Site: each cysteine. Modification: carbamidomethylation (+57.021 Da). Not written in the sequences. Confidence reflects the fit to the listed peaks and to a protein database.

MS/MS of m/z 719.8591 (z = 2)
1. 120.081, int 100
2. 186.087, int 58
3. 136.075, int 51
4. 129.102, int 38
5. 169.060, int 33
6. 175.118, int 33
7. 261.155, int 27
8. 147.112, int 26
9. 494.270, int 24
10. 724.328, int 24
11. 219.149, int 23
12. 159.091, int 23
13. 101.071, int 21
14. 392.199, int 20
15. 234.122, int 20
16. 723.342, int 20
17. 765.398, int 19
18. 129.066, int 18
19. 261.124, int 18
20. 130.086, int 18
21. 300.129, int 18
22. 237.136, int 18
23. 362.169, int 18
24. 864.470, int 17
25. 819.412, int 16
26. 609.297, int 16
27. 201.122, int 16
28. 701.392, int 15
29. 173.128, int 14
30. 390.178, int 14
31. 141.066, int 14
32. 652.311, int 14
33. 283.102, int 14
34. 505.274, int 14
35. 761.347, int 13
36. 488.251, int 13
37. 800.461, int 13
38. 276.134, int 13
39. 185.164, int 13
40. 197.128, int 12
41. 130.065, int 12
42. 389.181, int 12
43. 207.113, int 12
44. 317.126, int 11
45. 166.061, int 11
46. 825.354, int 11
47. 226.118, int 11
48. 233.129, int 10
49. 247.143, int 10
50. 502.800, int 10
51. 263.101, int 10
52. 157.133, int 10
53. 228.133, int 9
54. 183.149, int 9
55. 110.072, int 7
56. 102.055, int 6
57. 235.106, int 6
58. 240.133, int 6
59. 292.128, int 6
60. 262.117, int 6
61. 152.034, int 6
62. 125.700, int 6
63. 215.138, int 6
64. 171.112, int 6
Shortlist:
1. GQNFQVLM(ox)IMNK	confident, 98%
Elemental formula: C62H103N17O18S2 | Intensity explained: 42% | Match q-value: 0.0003 | Observed mass: 1437.704 Da
Peak assignments: {"147.112": "y1", "261.155": "y2", "392.199": "y3", "505.274": "y4", "652.311": "y5", "765.398": "y6", "864.470": "y7", "186.087": "b2", "300.129": "b3", "129.102": "y1-H2O", "130.086": "y1-NH3", "488.251": "y4-NH3", "169.060": "b2-NH3", "283.102": "b3-NH3", "390.178": "int. QNF", "101.071": "imm(Q)", "120.081": "imm(F)"}

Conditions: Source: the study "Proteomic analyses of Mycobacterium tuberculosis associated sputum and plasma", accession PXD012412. The study's record names Mycobacterium tuberculosis and Homo sapiens. Experimental condition: extract: FASP tryptic digest. Digestion enzyme: trypsin. Run on Q Exactive, fragmented with HCD.